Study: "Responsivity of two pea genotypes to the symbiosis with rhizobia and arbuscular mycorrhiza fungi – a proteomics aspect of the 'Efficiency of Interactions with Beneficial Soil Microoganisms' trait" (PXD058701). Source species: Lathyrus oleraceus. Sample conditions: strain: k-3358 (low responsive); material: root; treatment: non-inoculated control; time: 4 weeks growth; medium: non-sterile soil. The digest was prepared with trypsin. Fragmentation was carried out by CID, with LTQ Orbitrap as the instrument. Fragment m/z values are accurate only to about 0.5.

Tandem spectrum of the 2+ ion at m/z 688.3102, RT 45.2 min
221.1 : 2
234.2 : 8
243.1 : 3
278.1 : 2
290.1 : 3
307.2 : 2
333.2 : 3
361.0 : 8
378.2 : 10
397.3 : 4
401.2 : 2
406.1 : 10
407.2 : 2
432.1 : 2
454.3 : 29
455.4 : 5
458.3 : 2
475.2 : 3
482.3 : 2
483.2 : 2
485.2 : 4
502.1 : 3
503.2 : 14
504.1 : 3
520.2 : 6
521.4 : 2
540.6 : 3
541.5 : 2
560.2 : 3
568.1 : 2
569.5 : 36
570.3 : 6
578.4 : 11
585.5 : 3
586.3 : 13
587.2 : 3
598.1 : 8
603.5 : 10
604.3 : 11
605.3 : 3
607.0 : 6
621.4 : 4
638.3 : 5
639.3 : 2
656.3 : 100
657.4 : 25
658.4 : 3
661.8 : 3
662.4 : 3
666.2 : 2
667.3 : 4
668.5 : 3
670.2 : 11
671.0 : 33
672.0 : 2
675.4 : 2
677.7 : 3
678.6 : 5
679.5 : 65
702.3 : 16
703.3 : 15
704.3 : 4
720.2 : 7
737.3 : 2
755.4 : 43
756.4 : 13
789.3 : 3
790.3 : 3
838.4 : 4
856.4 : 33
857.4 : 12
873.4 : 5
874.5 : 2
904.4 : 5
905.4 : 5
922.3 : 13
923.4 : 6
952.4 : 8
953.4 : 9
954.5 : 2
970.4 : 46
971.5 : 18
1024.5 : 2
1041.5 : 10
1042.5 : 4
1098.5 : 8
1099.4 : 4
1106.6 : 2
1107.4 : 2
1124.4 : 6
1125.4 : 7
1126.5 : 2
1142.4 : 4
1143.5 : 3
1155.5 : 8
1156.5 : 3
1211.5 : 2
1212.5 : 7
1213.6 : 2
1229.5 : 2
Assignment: YGGGANTVSDGYSK (very high, 99%)
Theoretical neutral mass: 1374.6052 Da
Precursor mass error: +0.5 ppm
Explained intensity: 76%
Protein match: Aquaporin PIP2-7 (PIP2-2, W0M6C5)
Organism: Pisum sativum
Peak annotations: 234.2 = y2 | 397.3 = y3 | 454.3 = y4 | 656.3 = y6 | 755.4 = y7 | 856.4 = y8 | 970.4 = y9 | 1041.5 = y10 | 1098.5 = y11 | 1155.5 = y12 | 578.4 = y12^2+ | 221.1 = b2 | 278.1 = b3 | 406.1 = b5 | 520.2 = b6 | 621.4 = b7 | 720.2 = b8 | 922.3 = b10 | 1142.4 = b12 | 1229.5 = b13 | 638.3 = y6-18 | 737.3 = y7-18 | 838.4 = y8-18 | 952.4 = y9-18 | 953.4 = y9-17 | 1024.5 = y10-17 | 502.1 = b6-18 | 503.2 = b6-17 | 604.3 = b7-17 | 702.3 = b8-18 | 789.3 = b9-18 | 790.3 = b9-17 | 904.4 = b10-18 | 905.4 = b10-17 | 1124.4 = b12-18 | 1125.4 = b12-17 | 1211.5 = b13-18 | 307.2 = a4 | 378.2 = a5 or y7^2+ | 569.5 = y12-18^2+ or y5 | 679.5 = precursor-18^2+ | 407.2 = b5 13C | 455.4 = y4 13C | 504.1 = b6-17 13C | 521.4 = b6 13C | 605.3 = b7-17 13C | 657.4 = y6 13C | 756.4 = y7 13C | 857.4 = y8 13C | 923.4 = b10 13C | 954.5 = y9-17 13C | 971.5 = y9 13C | 1042.5 = y10 13C | 1099.4 = y11 13C | 1126.5 = b12-17 13C | 1143.5 = b12 13C | 1156.5 = y12 13C